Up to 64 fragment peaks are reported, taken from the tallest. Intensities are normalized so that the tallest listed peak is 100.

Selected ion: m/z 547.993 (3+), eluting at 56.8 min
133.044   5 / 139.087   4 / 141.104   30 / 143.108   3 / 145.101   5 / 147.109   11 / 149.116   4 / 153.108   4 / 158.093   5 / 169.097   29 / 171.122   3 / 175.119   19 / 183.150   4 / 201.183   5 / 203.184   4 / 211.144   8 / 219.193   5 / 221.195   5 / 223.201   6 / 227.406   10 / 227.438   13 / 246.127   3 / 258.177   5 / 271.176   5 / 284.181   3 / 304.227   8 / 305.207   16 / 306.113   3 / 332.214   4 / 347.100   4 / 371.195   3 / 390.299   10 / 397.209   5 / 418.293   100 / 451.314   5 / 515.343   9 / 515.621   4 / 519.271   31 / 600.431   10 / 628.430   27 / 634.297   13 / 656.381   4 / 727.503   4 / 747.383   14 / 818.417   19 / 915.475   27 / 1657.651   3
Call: (+304.21)-LPLVPALDAC(+57.02)LR
Estimated confidence: very strong
Chemical formula: C67[13C]7H128N19[15N]O19S
Observed mass: 1640.957 Da
Fragment ions:
- y1+, 175.119
- y4+, 519.271
- y5+, 634.297
- y6+, 747.383
- y7+, 818.417
- y8+, 915.475
- b1+, 418.293
- b2+, 515.343
- b3+, 628.430
- b4+, 727.503
- y1-NH3+, 158.093
- y2-NH3+, 271.176
- a1+, 390.299
- a3+, 600.431
- PA-CO internal, 141.104
- PA internal, 169.097
- PL-CO internal, 183.150
- PL internal, 211.144
- DAC(+57.02) internal, 347.100
- ALDA internal, 371.195
- PALD internal, 397.209
- Imm-C(cam), 133.044

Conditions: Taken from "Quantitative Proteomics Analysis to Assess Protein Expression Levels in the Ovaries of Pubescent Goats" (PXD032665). The origin of the sample is Capra hircus. Sample details: strain: Anhui white goat; material: ovary; itraq mix: prepubertal and pubertal ovaries. Proteolytic enzyme: trypsin. The instrument was Q Exactive HF.